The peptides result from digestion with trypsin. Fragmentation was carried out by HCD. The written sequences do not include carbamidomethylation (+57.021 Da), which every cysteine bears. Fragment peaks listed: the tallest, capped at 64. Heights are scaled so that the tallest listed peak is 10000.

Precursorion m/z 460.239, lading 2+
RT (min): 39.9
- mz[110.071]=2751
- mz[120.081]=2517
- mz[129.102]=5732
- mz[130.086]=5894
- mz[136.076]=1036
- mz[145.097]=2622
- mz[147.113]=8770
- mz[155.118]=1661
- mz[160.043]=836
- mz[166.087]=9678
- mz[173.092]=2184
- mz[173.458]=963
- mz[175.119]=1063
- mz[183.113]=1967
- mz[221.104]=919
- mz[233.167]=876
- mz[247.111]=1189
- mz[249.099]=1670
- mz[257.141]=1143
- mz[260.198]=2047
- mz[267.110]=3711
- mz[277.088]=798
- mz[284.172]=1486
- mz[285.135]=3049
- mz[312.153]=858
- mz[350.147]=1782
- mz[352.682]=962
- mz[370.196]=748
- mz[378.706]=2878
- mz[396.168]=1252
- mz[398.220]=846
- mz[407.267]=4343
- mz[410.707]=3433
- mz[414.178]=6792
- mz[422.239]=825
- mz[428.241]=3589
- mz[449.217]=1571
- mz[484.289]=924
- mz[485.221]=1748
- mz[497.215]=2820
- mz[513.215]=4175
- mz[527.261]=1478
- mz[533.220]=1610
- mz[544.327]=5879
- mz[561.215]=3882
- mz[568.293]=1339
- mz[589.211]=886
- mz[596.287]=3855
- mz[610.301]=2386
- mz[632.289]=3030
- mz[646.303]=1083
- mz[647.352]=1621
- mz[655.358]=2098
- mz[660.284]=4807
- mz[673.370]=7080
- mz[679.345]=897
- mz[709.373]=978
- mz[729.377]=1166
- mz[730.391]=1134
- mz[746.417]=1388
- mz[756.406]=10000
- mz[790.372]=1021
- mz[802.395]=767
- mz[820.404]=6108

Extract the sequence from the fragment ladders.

The 2+ precursor at m/z 460.239 corresponds to a neutral mass of 918.463 Da.

Take water plus a proton (19.018) as the start and read the y series from the C-terminus:
y1 147.113: +128.095 = K
y2 260.198: +113.085 = L/I
y3 407.267: +147.069 = F
y4 544.327: +137.060 = H
y5 673.370: +129.043 = E
y6 820.404: +147.034 = M(+15.99)
MH+ minus the last y ion: 99.07 = V

b series, N-terminal residue first, counted from a proton (1.007):
b2 247.111: +246.104 = maybe M(+15.99) + V; order not shown
b4 513.215: +266.104 = maybe E + H; order not shown
b5 660.284: +147.069 = F
From the final b ion to the whole peptide (MH+ minus water): 241.18 = maybe K + L/I; order not shown

The match is the peptide VM[Oxidation]EHFIK. Its calculated mass is 918.463 Da. The ladders do not distinguish L from I.

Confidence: confident, 99%
Interpreted peaks: y1 = 147.113; y2 = 260.198; y3 = 407.267; y4 = 544.327; y5 = 673.370; y6 = 820.404; y6++ = 410.707; b2 = 247.111; b4 = 513.215; b5 = 660.284; y1-H2O = 129.102; y1-NH3 = 130.086; y5-H2O = 655.358; y6-CH4SO = 756.406; y6-H2O = 802.395; y6-CH4SO++ = 378.706; b2-CH4SO = 183.113; b4-CH4SO = 449.217; b5-CH4SO = 596.287; b6-CH4SO = 709.373; a4 = 485.221; a5 = 632.289; p-CH4SO++ = 428.241; internal-EHF-H2O = 396.168; internal-HFI = 398.220; internal-EHF = 414.178; internal-EHFI = 527.261; internal-M[Oxidation]EHF = 561.215; imm H = 110.071; imm F = 120.081